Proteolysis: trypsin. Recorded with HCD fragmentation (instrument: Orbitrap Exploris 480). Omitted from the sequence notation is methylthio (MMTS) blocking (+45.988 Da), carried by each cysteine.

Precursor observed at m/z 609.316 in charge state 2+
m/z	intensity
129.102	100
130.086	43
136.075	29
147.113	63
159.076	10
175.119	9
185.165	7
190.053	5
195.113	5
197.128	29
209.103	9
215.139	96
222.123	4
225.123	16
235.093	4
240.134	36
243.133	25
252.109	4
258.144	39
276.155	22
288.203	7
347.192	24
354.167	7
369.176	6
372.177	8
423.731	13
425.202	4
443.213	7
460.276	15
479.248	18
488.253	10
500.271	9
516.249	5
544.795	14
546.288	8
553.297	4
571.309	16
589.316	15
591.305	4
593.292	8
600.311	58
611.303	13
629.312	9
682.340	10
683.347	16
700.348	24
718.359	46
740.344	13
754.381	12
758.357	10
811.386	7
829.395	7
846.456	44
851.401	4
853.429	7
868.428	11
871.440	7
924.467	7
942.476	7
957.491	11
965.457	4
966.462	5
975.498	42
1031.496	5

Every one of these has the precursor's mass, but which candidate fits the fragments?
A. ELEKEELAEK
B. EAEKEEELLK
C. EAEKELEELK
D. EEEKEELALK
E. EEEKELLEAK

The peptide is ELEKEELAEK (A). Counting the matched b and y ions gives 18 for A, 2 for B, 4 for C, 2 for D and 6 for E.

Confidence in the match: firm
Marked peaks: y_1 (147.11) | y_2 (276.16) | y_3 (347.19) | y_4 (460.28) | y_5 (589.32) | y_6 (718.36) | y_7 (846.46) | y_7^2 (423.73) | y_8 (975.50) | y_8^2 (488.25) | y_9^2 (544.80) | b_2 (243.13) | b_3 (372.18) | b_4 (500.27) | b_5 (629.31) | b_6 (758.36) | b_7 (871.44) | b_8 (942.48) | y_1-H2O (129.10) | y_1-NH3 (130.09) | y_2-H2O (258.14) | y_5-H2O (571.31) | y_6-H2O (700.35) | y_8-H2O (957.49) | y_8-H2O^2 (479.25) | b_2-H2O (225.12) | b_3-H2O (354.17) | b_5-H2O (611.30) | b_6-H2O (740.34) | b_7-H2O (853.43) | b_8-H2O (924.47) | a_2 (215.14) | precursor-H2O^2 (600.31) | EELA internal (443.21)